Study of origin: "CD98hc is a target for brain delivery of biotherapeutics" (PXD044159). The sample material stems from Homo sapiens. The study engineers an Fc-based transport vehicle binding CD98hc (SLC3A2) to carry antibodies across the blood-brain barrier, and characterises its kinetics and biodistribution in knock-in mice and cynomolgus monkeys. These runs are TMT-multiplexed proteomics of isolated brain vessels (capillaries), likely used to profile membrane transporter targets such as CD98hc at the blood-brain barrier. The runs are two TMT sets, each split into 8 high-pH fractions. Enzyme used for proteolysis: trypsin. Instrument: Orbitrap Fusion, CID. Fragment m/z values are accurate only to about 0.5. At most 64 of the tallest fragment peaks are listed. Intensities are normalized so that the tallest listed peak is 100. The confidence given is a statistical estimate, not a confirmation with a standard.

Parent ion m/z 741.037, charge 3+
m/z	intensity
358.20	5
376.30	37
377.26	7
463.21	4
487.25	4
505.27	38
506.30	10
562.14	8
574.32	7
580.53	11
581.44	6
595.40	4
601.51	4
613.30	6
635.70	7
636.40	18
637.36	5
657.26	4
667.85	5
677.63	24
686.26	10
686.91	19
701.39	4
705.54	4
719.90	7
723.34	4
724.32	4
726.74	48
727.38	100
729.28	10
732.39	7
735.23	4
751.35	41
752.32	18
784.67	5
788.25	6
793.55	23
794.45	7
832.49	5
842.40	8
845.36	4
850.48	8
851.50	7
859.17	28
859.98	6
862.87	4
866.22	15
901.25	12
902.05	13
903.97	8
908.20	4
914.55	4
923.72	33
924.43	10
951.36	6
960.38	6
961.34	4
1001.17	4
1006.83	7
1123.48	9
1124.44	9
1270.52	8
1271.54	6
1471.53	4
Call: [TMT6plex]-QPQDFDYFTVDMEK[TMT6plex]
Est. probability: 0.99
Chemical formula: C95[13C]8H151N19[15N]2O31S
Calculated monoisotopic mass: 2220.0815 Da
Intensity explained: 53%
Bond coverage: 9 of 13
Neutral mass: 2220.089 Da
Peak annotations:
- 376.30: y1
- 377.26: y1 iso1
- 487.25: y2-H2O
- 505.27: y2
- 506.30: y2 iso1
- 562.14: b7^2+
- 635.70: b8^2+
- 636.40: y3
- 637.36: y3 iso1
- 686.26: b9^2+
- 726.74: b10-H2O^2+
- 751.35: y4
- 752.32: y4 iso1
- 793.55: b11^2+
- 832.49: y5-H2O
- 845.36: b5
- 850.48: y5
- 859.17: b12^2+
- 914.55: b13-H2O^2+
- 923.72: b13^2+
- 951.36: y6
- 960.38: b6
- 961.34: b6 iso1
- 1123.48: b7
- 1124.44: b7 iso1
- 1270.52: b8
- 1271.54: b8 iso1